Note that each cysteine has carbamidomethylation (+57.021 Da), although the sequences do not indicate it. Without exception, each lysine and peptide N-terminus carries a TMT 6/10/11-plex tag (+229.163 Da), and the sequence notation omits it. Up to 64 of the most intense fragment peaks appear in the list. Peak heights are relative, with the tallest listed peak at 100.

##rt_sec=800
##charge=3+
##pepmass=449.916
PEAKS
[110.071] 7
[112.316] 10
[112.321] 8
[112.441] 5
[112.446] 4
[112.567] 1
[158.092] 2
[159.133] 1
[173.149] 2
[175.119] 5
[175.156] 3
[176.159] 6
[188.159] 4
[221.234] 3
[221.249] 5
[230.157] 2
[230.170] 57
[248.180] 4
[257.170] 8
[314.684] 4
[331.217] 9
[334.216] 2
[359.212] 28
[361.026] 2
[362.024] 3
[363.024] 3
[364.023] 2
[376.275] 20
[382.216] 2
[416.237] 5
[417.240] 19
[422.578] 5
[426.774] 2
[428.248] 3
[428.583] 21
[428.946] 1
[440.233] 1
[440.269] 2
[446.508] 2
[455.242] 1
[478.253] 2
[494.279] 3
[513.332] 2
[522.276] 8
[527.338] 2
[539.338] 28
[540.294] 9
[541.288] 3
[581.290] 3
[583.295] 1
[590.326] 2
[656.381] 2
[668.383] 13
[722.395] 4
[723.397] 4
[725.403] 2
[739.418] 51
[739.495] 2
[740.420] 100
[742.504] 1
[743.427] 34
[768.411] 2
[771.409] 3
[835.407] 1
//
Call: M[+15.9949]TLEDHK
Probability correct: 0.90
Formula: C52[13C]8H100N12[15N]2O18S
Calculated monoisotopic mass: 1346.7270 Da
Intensity explained: 24%
Bonds covered: 4 of 6
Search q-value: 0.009
Protein: Uncharacterized protein (DQK91_01505, A0A6P1ZQ12)
Residues: 1-7
Organism: Oceanidesulfovibrio marinus
Fragment assignments:
- 110.071: H immonium
- 230.170: whole tag
- 257.170: y2(2+)
- 314.684: y3(2+)
- 376.275: y1
- 428.583: precursor-CH4SO(3+)
- 478.253: b2
- 513.332: y2
- 527.338: b3-CH4SO
- 656.381: b4-CH4SO
- 771.409: b5-CH4SO
- 835.407: b5

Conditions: The biological source of the sample is Oceanidesulfovibrio marinus. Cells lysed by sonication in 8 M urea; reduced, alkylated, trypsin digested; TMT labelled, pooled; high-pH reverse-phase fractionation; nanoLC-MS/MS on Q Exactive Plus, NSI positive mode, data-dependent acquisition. Experimental condition: run type: fraction series; strain: CS1; material: cells. Enzyme used for proteolysis: trypsin. Mass spectrometer: Q Exactive Plus. Fragmentation method: HCD.